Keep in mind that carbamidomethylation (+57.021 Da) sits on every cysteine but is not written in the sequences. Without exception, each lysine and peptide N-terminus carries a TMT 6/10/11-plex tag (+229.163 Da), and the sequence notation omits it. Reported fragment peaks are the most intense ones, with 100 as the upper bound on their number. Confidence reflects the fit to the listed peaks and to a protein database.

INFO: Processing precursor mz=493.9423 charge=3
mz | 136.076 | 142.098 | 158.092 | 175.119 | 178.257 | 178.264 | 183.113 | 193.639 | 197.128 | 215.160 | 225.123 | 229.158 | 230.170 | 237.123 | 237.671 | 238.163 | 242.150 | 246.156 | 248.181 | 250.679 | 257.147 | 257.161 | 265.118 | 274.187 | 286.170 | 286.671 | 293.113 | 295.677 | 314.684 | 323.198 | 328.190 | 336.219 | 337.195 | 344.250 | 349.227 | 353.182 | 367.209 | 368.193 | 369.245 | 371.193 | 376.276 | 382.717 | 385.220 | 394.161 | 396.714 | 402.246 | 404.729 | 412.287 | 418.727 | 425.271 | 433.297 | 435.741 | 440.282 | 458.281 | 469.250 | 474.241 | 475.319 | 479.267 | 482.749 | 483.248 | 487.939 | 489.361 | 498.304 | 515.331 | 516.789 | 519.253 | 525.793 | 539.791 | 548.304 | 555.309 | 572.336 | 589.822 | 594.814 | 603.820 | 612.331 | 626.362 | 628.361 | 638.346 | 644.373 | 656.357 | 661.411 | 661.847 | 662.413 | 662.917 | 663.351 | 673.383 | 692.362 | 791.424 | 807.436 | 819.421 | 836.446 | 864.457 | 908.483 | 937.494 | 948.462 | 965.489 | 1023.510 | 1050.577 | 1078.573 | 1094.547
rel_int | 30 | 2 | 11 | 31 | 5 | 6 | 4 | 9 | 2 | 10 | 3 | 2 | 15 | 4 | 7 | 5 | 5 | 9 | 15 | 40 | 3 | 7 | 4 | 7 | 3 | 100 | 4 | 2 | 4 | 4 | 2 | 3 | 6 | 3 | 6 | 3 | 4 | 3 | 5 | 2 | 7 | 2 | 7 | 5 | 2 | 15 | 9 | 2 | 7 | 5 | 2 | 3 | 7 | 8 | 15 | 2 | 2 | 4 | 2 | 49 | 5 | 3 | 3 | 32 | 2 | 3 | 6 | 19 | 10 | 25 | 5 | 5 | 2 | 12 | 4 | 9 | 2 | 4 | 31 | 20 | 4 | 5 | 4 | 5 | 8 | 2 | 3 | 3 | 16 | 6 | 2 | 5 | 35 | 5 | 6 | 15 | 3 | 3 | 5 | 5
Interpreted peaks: b3++ (286.671); b6++ (483.248); y7 (908.483); y4 (515.331); y1 (175.119); y5 (644.373); Imm-Y (136.076); b3-NH3 (555.309); b4-NH3 (656.357); b7++ (539.791); y6 (807.436); b6 (965.489); cleaved tag (230.170); y3 (402.246); b8++ (603.820); y1-NH3 (158.092); b1++ (193.639); y5-H2O (626.362); y3-NH3 (385.220); b5++ (418.727); y2 (274.187); y2-NH3 (257.161); b2-NH3 (440.282); b4++ (337.195); b6-NH3 (948.462); b5-NH3 (819.421); internal-LQ (242.150); y9 (1094.547); b7 (1078.573); p-H2O+++ (487.939); a6 (937.494); internal-TYE (394.161); b3 (572.336); internal-TY (265.118); internal-TY-CO (237.123); internal-YE (293.113); y8 (1023.510); a7 (1050.577); internal-ELQ-H2O (353.182); y4-NH3 (498.304); b6-H2O++ (474.241); b5 (836.446); internal-ELQ (371.193); b4-H2O++ (328.190); b2++ (229.158); b8-H2O++ (594.814); b4 (673.383)
Best hit: RADTYELQVR - 0.99
Mods: only the fixed ones
Bonds covered: 9 of 9
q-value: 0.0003
Neutral mass: 1478.805 Da
Order not fixed by the main ion series: none

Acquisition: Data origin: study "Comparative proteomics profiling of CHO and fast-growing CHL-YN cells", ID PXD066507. The sample was obtained from Cricetulus griseus. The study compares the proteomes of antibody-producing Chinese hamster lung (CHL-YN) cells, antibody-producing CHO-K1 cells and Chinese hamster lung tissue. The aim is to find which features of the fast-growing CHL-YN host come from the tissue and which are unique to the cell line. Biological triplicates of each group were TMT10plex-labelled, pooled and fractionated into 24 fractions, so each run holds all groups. Sample conditions: tmt channels: CHO-K1-IgG cells, CHL-YN-IgG cells, lung tissue (triplicates); fraction: 23. The proteins were cleaved with trypsin. The measurements used Orbitrap Fusion Lumos as the mass spectrometer and HCD for fragmentation.